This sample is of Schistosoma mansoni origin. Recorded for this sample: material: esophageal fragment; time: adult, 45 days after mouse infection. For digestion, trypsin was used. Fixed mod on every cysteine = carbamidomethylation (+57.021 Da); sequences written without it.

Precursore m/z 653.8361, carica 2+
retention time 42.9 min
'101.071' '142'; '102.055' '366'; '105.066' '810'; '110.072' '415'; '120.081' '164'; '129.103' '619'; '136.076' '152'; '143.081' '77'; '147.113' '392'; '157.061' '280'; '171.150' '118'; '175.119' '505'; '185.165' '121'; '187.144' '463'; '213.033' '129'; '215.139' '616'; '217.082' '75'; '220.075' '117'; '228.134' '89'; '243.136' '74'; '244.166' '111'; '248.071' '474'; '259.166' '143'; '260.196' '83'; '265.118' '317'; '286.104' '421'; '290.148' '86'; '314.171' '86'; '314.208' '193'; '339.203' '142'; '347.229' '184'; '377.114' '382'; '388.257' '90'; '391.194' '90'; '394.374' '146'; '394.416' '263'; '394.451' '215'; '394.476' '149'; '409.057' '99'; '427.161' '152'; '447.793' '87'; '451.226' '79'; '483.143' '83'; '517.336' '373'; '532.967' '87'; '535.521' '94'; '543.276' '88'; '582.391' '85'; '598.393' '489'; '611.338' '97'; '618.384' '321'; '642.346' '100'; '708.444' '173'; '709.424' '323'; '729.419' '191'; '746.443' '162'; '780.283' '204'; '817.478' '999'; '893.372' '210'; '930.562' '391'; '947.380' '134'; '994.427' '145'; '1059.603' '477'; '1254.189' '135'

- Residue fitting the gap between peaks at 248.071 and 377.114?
  The match is glutamate (E): gap 129.043, residue mass 129.043.

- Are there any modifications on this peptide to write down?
  No, there is none to report.

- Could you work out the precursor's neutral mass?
  1305.658 Da, from (m/z − 1.00728) × 2.

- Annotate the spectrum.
  147.113 y(1) +K
260.196 y(2) +L
347.229 y(3) +S
517.336 y(5) +GI
618.384 y(6) +T
746.443 y(7) +Q
817.478 y(8) +A
930.562 y(9) +L
1059.603 y(10) +E
248.071 b(2) +SC
377.114 b(3) +E
129.103 y(1)-H2O
729.419 y(7)-NH3
220.075 a(2)
314.171 internal-ELA
314.208 internal-ISL
101.071 imm. Q
102.055 imm. E

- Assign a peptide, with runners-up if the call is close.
  SCELAQTGISLK (near certain, 99%)